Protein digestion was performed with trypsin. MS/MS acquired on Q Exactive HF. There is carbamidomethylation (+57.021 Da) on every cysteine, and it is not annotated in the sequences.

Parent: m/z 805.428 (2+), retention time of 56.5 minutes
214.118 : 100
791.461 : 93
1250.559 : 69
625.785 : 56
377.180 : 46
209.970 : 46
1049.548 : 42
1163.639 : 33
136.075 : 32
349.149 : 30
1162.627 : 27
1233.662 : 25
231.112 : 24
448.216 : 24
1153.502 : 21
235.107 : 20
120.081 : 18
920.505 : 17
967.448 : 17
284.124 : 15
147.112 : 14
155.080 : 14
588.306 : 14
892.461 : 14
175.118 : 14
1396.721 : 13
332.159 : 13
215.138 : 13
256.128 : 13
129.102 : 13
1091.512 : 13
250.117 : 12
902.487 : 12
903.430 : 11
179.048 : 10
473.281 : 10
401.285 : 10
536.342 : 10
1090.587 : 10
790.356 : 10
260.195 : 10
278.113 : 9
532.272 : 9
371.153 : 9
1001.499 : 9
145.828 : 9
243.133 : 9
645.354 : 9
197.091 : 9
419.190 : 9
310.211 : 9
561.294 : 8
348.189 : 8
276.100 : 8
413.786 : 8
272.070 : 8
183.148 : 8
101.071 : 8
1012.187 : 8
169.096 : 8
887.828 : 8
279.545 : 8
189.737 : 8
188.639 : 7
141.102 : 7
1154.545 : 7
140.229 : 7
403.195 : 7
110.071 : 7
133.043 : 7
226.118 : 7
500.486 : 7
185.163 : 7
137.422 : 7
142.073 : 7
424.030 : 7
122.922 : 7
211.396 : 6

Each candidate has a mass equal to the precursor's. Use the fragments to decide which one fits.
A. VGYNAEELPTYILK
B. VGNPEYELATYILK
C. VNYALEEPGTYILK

Option C, VNYALEEPGTYILK. Ion types: b and y; matched: 3 for A, 3 for B and 13 for C.

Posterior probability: 99%
Identified fragments: y1 +K 147.112 | y2 +L 260.195 | y4 +YI 536.342 | y7 +PGT 791.461 | y8 +E 920.505 | y9 +E 1049.548 | y10 +L 1162.627 | y11 +A 1233.662 | y12 +Y 1396.721 | b2 +VN 214.118 | b3 +Y 377.180 | b4 +A 448.216 | b5 +L 561.294 | y1-18 129.102 | y8-18 902.487 | b2-17 197.091 | PGT internal 256.128 | EPG internal 284.124 | YAL internal 348.189 | NYA internal 349.149 | PGTY internal 419.190 | PGTYI internal 532.272 | PGTYIL internal 645.354 | Imm-Y 136.075 | y10 isotope 1163.639